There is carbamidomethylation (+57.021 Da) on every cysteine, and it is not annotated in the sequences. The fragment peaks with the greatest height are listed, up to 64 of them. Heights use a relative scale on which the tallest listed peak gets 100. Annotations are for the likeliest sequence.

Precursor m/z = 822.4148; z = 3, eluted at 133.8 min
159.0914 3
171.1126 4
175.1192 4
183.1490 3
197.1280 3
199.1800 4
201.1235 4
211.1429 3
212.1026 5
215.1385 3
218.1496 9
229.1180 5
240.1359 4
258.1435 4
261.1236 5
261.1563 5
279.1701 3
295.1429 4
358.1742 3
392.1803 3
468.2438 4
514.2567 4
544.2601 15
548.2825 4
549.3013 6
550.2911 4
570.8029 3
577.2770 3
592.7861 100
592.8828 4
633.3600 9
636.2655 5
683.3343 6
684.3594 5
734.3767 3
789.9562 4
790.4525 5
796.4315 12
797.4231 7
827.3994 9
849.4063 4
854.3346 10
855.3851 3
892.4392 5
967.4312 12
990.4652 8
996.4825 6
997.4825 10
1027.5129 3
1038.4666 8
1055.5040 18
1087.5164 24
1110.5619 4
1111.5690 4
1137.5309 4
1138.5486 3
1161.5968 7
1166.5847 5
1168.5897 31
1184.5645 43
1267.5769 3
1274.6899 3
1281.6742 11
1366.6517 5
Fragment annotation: y2 +AK = 218.1496, y5 +SMI = 549.3013, y7 +YD = 827.3994, y8 +Y = 990.4652, y9 +P = 1087.5164, y9²⁺ = 544.2601, y10 +P = 1184.5645, y10²⁺ = 592.7861, b2 +ID = 229.1180, b8 = 892.4392, b9 +Y = 1055.5040, b10 +I = 1168.5897, b11 +I = 1281.6742, b5-H2O = 468.2438, a2 = 201.1235, a9 = 1027.5129, internal IP-CO = 183.1490, internal IP = 211.1429, internal ASV-H2O = 240.1359, internal ASV = 258.1435, internal PY = 261.1236, internal PPY = 358.1742, internal DYI = 392.1803, internal PPYYD = 636.2655
Best hit: IDASVYKDYIIPPYYDSMIAK
Confidence in the match: 0.99
Chemical formula: C116H173N23O34S
Precursor mass error: -0.4 ppm
Matched intensity: 62%
Cleavages seen: 10 of 20
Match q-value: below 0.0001
Protein match: Biotin carboxylase (accC2, O67449)
Position in protein: 368-388
Residues whose order the peaks leave open: I1-D2, A3-D8, Y15-D16, S17-I19, A20-K21

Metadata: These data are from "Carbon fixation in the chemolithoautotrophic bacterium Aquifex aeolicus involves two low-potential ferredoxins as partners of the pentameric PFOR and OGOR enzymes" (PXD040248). The sample was obtained from Aquifex aeolicus. The sample: strain: VF5; material: cells; medium: SME mineral medium with H2/CO2 and thiosulfate; time: late exponential phase; extract: soluble fraction. The protease used was trypsin. Instrument and fragmentation method: Q Exactive, HCD.